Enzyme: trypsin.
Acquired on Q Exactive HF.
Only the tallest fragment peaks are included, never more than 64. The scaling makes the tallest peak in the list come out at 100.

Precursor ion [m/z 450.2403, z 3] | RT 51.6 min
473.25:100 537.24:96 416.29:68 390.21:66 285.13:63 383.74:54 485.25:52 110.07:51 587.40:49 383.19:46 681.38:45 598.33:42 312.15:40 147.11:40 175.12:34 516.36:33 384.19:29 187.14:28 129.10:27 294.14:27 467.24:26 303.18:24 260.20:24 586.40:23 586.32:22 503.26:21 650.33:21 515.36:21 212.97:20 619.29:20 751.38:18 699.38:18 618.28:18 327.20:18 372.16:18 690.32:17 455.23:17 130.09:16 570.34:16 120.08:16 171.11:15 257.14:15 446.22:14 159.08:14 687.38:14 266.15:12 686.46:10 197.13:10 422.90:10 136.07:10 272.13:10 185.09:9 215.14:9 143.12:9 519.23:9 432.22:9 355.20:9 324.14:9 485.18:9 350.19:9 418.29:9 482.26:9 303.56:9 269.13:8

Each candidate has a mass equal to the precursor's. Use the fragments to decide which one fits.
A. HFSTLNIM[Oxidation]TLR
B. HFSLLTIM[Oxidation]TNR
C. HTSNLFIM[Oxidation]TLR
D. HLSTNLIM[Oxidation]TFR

HFSLLTIM[Oxidation]TNR, option B. Ion types: b and y; matched: 3 for A, 12 for B, 1 for C and 1 for D.

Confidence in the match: secure
Assignments: 110.07 [H immonium], 120.08 [F immonium], 175.12 [y1], 257.14 [a2], 269.13 [y4++], 272.13 [y2-NH3], 285.13 [b2], 350.19 [b6++], 372.16 [b3], 390.21 [y3], 467.24 [b4-H2O], 473.25 [y4-CH4SO], 485.25 [b4], 519.23 [y4-H2O], 537.24 [y4], 570.34 [a5], 598.33 [b5], 650.33 [y5], 681.38 [b6-H2O], 687.38 [y6-CH4SO], 699.38 [b6], 751.38 [y6]